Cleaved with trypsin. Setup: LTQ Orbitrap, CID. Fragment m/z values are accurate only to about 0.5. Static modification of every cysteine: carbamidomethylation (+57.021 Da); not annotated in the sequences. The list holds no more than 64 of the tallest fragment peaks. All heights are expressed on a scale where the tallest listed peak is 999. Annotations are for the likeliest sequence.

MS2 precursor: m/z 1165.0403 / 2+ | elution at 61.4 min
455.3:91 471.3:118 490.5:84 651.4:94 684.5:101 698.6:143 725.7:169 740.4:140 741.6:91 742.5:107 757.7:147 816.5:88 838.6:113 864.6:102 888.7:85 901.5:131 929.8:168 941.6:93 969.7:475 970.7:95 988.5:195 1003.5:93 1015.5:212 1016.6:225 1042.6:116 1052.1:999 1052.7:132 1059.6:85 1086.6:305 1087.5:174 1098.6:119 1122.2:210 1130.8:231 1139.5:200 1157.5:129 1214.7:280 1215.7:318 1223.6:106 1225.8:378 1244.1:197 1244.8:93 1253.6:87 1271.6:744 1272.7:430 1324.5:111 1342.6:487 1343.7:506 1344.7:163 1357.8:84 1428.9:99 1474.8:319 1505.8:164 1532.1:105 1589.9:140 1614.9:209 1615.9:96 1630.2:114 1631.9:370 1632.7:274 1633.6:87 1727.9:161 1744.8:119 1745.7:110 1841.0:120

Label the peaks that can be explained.
490.5	y_3
740.4	y_5
1015.5	y_7
1086.6	y_8
1157.5	y_9
1214.7	y_10
1271.6	y_11
1342.6	y_12
1631.9	y_15
816.5	y_15²⁺
1744.8	y_16
929.8	y_17²⁺
698.6	b_6
1589.9	b_16
1253.6	y_11-H2O
455.3	b_4-NH3
838.6	b_8-H2O
969.7	b_9-H2O
1098.6	b_11-NH3
1225.8	b_13-H2O
1087.5	y_8 iso1
1272.7	y_11 iso1
1343.7	y_12 iso1
1745.7	y_16 iso1

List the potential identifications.
INPFLLGTMAGGAADCSYWER, 0.99

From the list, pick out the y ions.
y3, y5, y7, y8, y9, y10, y11, y12, y15, y16 and y17.

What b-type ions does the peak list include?
b6 and b16.

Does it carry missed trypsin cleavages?
The peptide contains none.